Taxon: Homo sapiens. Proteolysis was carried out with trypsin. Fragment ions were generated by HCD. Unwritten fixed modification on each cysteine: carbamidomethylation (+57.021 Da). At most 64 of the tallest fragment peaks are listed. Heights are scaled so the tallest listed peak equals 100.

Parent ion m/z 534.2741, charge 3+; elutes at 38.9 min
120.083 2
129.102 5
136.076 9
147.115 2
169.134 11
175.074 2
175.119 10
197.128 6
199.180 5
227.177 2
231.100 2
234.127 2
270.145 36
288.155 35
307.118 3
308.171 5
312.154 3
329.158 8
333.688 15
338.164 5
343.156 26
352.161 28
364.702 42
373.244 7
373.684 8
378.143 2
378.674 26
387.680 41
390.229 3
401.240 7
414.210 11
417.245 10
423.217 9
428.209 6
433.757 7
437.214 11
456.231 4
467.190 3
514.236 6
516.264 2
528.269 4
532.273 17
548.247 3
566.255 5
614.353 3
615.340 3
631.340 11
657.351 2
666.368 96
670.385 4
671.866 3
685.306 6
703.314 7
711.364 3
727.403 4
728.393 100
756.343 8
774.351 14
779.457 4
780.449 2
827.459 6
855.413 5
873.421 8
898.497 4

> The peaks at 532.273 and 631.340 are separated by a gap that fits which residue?
Spacing 99.067 -> valine (V), residue mass 99.068.

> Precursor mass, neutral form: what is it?
It is 1599.800 Da, since (m/z − 1.00728) × 3 gives that value.

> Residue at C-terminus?
Arginine [R].

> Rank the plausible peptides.
EEHAVHAVPVDLER
Confidence in the match: high

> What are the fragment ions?
internal VP-CO at 169.134 | y1 at 175.119 | internal VP at 197.128 | a2 at 231.100 | internal HAV at 308.171 | internal PVD at 312.154 | b6-H2O 2+ at 343.156 | b6 2+ at 352.161 | y6 2+ at 364.702 | b3-H2O at 378.143 | b7-H2O 2+ at 378.674 | b7 2+ at 387.680 | y3 at 417.245 | b8-H2O 2+ at 428.209 | b8 2+ at 437.214 | b4 at 467.190 | prec-H2O 3+ at 528.269 | y4 at 532.273 | b5-H2O at 548.247 | b5 at 566.255 | y5 at 631.340 | y12 2+ at 671.866 | b6-H2O at 685.306 | b6 at 703.314 | y6-NH3 at 711.364 | y6 at 728.393 | b7-H2O at 756.343 | b7 at 774.351 | y7 at 827.459 | b8-H2O at 855.413 | b8 at 873.421 | y8 at 898.497

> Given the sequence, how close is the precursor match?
0.0 ppm, based on a calculated m/z of 534.2741.

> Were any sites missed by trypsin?
It has none.